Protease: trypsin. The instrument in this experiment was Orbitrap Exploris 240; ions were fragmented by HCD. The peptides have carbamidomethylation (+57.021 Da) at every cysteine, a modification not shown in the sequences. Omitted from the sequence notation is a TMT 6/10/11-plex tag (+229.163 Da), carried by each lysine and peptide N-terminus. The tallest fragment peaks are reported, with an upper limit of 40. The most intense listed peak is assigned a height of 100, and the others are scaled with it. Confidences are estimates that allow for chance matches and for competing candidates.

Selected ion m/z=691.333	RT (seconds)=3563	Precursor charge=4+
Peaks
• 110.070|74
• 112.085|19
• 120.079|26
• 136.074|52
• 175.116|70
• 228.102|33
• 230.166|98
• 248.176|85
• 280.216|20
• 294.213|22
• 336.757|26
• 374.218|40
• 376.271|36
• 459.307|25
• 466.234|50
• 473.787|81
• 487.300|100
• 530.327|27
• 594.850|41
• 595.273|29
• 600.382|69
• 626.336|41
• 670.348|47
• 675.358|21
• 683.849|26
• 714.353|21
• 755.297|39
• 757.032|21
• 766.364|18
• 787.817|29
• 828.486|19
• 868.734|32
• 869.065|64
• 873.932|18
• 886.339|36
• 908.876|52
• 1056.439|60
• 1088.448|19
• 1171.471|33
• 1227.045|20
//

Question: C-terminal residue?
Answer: Residue: arginine (R).

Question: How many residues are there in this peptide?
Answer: It contains 18 residues.

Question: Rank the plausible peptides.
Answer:
* KLMDLECSRDGLMCEQYR (99%)

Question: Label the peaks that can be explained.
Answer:
| m/z | ion |
|---|---|
| 175.12 | y1 |
| 466.23 | y3 |
| 595.27 | y4 |
| 755.30 | y5 |
| 886.34 | y6 |
| 1056.44 | y8 |
| 1171.47 | y9 |
| 787.82 | y12++ |
| 908.88 | y14++ |
| 1088.45 | y17++ |
| 294.21 | b1++ |
| 473.79 | b4++ |
| 530.33 | b5++ |
| 594.85 | b6++ |
| 626.34 | b12+++ |
| 766.36 | b15+++ |
| 873.93 | b11-NH3++ |
| 112.09 | immonium R-NH3 |
| 136.07 | immonium Y |
| 230.17 | tag ion |

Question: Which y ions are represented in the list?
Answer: y1, y3, y4, y5, y6, y8, y9, y12, y14 and y17.

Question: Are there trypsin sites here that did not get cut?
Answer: 2 missed, following K1 and R9.

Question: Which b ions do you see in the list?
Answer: b1, b4, b5, b6, b12 and b15.